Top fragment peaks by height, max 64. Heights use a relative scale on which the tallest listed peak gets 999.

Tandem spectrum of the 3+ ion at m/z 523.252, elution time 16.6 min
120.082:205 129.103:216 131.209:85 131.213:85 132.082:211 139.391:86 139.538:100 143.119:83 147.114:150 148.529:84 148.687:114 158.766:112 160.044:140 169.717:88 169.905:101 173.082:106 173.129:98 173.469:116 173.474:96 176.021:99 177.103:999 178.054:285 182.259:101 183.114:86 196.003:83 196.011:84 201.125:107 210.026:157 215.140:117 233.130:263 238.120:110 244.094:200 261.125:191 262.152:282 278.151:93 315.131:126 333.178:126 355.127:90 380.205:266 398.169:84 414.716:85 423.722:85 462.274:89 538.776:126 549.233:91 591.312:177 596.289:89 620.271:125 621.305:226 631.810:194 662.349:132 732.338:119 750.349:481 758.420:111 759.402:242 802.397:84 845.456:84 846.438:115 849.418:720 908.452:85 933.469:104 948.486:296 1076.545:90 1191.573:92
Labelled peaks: 120.082 Imm-F; 129.103 y1-H2O+; 147.114 y1+; 177.103 a1+; 244.094 int ADG; 278.151 a2+; 315.131 int ADGA; 333.178 y3+; 538.776 y10++; 549.233 b5+; 596.289 y11++; 620.271 b6+; 621.305 y5+; 631.810 y12++; 732.338 y6-H2O+; 750.349 y6+; 849.418 y7+; 948.486 y8+; 1076.545 y10+; 1191.573 y11+
ID: [+57.0215]-FTADGAVVEC[+57.0215]KGEK (70%)
Measured neutral mass: 1566.734 Da

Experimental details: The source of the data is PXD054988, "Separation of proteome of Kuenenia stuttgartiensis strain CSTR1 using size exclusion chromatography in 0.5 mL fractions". Derived from Candidatus Kuenenia stuttgartensis. Recorded for this sample: run type: fraction series; strain: CSTR1; material: cell extract; extract: size exclusion fraction F18 (0.5 mL); fraction: F18. The proteins had been digested by trypsin. The peptide ions were fragmented by HCD; the mass spectrometer was Orbitrap Fusion.